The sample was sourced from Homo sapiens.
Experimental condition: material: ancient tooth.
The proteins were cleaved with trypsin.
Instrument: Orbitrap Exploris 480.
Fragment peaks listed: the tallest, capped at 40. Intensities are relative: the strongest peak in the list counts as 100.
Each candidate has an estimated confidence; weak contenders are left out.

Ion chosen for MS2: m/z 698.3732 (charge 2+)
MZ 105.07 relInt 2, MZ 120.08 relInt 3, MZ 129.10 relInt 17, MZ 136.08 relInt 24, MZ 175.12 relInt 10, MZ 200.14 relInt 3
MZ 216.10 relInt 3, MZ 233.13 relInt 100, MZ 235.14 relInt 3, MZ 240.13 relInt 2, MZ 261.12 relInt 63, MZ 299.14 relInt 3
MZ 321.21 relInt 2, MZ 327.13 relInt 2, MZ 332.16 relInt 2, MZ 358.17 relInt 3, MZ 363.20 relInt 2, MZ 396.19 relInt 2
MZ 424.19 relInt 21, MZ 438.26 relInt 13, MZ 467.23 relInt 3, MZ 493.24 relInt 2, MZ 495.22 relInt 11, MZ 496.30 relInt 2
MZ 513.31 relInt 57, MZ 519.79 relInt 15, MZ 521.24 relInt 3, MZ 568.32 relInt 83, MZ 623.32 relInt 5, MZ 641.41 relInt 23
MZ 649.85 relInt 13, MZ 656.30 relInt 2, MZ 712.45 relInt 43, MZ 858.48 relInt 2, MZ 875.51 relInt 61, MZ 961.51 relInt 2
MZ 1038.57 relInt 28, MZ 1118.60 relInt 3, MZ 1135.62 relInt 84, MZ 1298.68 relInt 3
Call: PYPYYAKPAAVR [99%]
Molecular formula: C68H98N16O16
Share of listed intensity explained: 94%
Species: Bos taurus
Precursor neutral mass: 1394.732 Da
Identified fragments: 136.08 (immonium Y) | 175.12 (y1) | 200.14 (internal AK) | 233.13 (a2) | 240.13 (internal PAA) | 261.12 (b2) | 299.14 (internal YY-28) | 321.21 (y6(2+)) | 327.13 (internal YY) | 358.17 (b3) | 363.20 (internal YAK) | 424.19 (internal YPY) | 438.26 (y8(2+)) | 493.24 (a4) | 495.22 (internal PYYA) | 513.31 (y5) | 519.79 (y9(2+)) | 521.24 (b4) | 568.32 (y10(2+)) | 623.32 (internal PYYAK) | 641.41 (y6) | 649.85 (y11(2+)) | 712.45 (y7) | 858.48 (y8-17) | 875.51 (y8) | 1038.57 (y9) | 1118.60 (y10-17) | 1135.62 (y10) | 1298.68 (y11)